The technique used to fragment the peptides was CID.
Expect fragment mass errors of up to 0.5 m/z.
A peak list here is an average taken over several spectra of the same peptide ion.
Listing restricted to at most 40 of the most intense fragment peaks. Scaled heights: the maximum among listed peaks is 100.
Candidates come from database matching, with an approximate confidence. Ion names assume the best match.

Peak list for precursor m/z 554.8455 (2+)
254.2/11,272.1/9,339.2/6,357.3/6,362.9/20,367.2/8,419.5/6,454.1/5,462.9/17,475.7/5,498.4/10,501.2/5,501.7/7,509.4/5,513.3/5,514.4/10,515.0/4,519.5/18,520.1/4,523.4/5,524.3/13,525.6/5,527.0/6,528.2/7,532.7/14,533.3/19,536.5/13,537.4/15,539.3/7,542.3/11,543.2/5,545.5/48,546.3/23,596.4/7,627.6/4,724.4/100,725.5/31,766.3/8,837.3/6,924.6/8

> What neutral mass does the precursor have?
1107.676 Da, calculated as (m/z − 1.00728) × 2.

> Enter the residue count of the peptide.
Residues: 10.

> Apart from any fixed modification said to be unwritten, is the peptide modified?
No, nothing to report.

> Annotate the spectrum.
y4: 514.4
y6 +PL: 724.4
y6(2+): 362.9
y7(2+) +L: 419.5
y8 +S: 924.6
y8(2+): 462.9
y9(2+) +A: 498.4
b3 +LAS: 272.1
b3-18: 254.2
b4-18: 367.2
a4: 357.3
parent-18(2+): 545.5
y6 isotope: 725.5

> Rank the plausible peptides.
LASLPLNRPK
Certainty: 99%

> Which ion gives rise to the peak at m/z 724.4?
The peak at m/z 724.4 comes from y6, that is, the last 6 residues (PLNRPK), charge 1+.

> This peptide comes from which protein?
5-aminolevulinate synthase, mitochondrial (hem1, O14092), residues 299 to 308.

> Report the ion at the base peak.
m/z 724.4 is y6: the last 6 residues (PLNRPK), charge 1+.